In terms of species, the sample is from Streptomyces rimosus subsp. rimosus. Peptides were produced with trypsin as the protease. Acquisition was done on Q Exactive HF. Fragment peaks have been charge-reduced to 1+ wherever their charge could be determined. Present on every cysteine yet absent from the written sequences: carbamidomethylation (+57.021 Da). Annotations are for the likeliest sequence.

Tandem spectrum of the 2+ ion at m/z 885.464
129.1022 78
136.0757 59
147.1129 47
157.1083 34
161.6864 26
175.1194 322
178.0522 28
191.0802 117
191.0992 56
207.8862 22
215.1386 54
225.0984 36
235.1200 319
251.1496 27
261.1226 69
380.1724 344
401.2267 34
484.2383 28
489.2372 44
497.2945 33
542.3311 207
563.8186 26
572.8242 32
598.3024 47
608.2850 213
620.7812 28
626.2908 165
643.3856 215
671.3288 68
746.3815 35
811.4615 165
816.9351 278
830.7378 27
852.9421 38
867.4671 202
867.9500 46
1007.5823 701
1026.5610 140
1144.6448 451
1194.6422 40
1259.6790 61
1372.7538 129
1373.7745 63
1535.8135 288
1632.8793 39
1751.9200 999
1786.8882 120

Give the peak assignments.
- 136.0757: Imm-Y
- 157.1083: y1-H2O
- 175.1194: y1
- 235.1200: b2
- 261.1226: int. PY
- 380.1724: b3-H2O
- 489.2372: int. PYLD
- 572.8242: y10^2+
- 598.3024: a5
- 608.2850: b5-H2O
- 626.2908: b5
- 811.4615: y7
- 816.9351: y14^2+
- 1007.5823: y9
- 1144.6448: y10
- 1259.6790: y11
- 1372.7538: y12
- 1535.8135: y13
- 1632.8793: y14

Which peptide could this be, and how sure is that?
HPYLDHPVPLAFAHR
Conf.: near certain, 99%
Not ruled out: none found

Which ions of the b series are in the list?
b2 and b5.

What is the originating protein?
Glycerophosphoryl diester phosphodiesterase (ugpQ1, A0ABY3YT20), residues 15 to 29.